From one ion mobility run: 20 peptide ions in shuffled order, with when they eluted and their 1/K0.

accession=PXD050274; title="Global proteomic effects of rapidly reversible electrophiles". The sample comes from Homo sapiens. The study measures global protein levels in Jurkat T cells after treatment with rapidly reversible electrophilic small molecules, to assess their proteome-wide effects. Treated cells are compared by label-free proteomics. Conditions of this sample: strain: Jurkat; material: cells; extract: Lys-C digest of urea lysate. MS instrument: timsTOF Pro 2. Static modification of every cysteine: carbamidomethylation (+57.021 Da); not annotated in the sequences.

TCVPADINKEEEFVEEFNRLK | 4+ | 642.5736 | 38.7 min | 0.920
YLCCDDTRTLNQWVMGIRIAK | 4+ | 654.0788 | 39.4 min | 0.907
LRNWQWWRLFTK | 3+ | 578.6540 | 40.5 min | 0.828
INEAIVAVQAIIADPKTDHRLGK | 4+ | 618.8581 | 37.1 min | 0.901
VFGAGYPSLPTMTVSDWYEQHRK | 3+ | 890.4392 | 39.0 min | 1.010
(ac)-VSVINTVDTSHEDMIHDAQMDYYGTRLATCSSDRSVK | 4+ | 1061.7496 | 38.1 min | 1.202
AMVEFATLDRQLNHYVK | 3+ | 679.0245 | 35.6 min | 0.941
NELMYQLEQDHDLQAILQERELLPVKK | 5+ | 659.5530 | 41.4 min | 0.891
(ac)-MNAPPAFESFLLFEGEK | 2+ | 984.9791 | 56.6 min | 1.246
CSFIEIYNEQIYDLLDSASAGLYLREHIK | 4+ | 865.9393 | 53.8 min | 1.058
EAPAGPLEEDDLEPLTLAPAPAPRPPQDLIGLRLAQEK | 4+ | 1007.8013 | 43.1 min | 1.173
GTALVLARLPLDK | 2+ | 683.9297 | 35.3 min | 1.025
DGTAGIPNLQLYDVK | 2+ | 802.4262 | 38.4 min | 1.060
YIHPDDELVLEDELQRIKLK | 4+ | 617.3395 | 38.0 min | 0.861
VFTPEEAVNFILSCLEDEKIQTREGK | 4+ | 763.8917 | 54.8 min | 0.943
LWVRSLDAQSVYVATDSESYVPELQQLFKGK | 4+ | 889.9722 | 46.3 min | 1.105
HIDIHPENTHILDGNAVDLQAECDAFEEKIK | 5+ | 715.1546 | 35.8 min | 1.014
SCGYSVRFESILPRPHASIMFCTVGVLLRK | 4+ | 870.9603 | 41.4 min | 1.105
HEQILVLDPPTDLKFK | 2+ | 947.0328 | 35.7 min | 1.190
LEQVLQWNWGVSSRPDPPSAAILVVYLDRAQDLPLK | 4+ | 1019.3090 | 51.1 min | 1.199